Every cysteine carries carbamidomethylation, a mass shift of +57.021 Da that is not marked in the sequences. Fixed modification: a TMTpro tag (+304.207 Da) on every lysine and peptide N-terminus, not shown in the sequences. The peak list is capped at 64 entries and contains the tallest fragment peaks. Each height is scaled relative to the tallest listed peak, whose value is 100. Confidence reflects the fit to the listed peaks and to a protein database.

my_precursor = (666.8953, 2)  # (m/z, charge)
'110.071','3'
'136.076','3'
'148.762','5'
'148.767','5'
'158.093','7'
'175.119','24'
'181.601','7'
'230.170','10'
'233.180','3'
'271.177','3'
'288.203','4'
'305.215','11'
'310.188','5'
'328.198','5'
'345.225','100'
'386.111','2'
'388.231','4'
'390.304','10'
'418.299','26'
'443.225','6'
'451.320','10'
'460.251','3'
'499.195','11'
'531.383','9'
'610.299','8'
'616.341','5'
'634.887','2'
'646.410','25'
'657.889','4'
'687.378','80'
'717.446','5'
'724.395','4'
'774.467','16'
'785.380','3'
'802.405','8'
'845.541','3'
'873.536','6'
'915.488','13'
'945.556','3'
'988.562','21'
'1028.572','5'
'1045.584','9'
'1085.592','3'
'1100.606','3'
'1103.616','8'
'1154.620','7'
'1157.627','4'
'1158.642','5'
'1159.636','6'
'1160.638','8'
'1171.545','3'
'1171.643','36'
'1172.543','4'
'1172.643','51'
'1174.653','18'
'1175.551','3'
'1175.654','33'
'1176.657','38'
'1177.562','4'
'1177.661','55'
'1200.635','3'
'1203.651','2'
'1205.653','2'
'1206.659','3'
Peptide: LIDAGVDGLR
How sure: high
Modifications: only the fixed ones | Calculated mass: 1331.7734 Da | Mass error: +2.0 ppm | Cleavages seen: 9 of 9 | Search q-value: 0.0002 | From protein: Inosine-5'-monophosphate dehydrogenase 1 (Impdh1, P50096) | Position in protein: 313-322 | Taxon: Mus musculus | Neutral mass: 1331.776 Da | Termini: one end was not made by the enzyme | Order taken from the database: none
Fragment matches:
345.23 → y3
687.38 → y7
418.30 → b1
646.41 → b3
175.12 → y1
988.56 → b7
774.47 → b5
915.49 → y9
305.22 → intact tag
390.30 → a1
1045.58 → b8
531.38 → b2
802.41 → y8
158.09 → y1-17
443.23 → y4-17
873.54 → b6
717.45 → b4
328.20 → y3-17
616.34 → y6
288.20 → y2
657.89 → precursor-18^2
845.54 → a6
785.38 → y8-17
460.25 → y4
271.18 → y2-17

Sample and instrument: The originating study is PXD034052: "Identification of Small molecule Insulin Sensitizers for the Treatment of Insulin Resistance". Organism: Mus musculus. Recorded for this sample: multiplex: pooled TMTpro-16plex channels of mixed experimental conditions. Protease: trypsin. Fragmentation: HCD; instrument: Orbitrap Eclipse.